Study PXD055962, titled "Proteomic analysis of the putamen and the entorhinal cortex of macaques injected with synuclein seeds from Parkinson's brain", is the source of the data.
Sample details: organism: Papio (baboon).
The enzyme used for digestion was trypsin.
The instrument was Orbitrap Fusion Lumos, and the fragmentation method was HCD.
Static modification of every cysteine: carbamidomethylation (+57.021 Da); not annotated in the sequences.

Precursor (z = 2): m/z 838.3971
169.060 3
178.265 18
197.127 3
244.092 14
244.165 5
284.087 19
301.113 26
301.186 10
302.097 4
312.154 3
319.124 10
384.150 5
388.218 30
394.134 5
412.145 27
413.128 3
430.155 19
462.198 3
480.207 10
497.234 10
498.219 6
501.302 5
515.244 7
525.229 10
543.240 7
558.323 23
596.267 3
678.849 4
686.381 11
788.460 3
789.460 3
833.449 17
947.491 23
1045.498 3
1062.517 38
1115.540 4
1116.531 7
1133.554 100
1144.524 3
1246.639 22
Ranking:
1. EGDQIADNFQGISGPK | 99%
Modifications: none
Explained intensity: 84%
Bond coverage: 12 of 15
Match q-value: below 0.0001
From protein: Oxidation resistance protein 1 (OXR1, A0A096NYI7)
Neutral mass: 1674.780 Da
Stretches of unproven order: E1-D3, P15-K16
Ion assignments:
169.060 3 b2-H2O+
178.265 18 none
197.127 3 none
244.092 14 int DQ
244.165 5 y2+
284.087 19 b3-H2O+
301.113 26 int GDQ
301.186 10 y3+
302.097 4 b3+
312.154 3 none
319.124 10 none
384.150 5 none
388.218 30 y4+
394.134 5 none
412.145 27 b4-H2O+
413.128 3 b4-NH3+
430.155 19 b4+
462.198 3 none
480.207 10 none
497.234 10 none
498.219 6 none
501.302 5 y5+
515.244 7 a5+
525.229 10 b5-H2O+
543.240 7 b5+
558.323 23 y6+
596.267 3 b6-H2O+
678.849 4 y13-H2O++
686.381 11 y7+
788.460 3 none
789.460 3 none
833.449 17 y8+
947.491 23 y9+
1045.498 3 y10-NH3+
1062.517 38 y10+
1115.540 4 y11-H2O+
1116.531 7 y11-NH3+
1133.554 100 y11+
1144.524 3 none
1246.639 22 y12+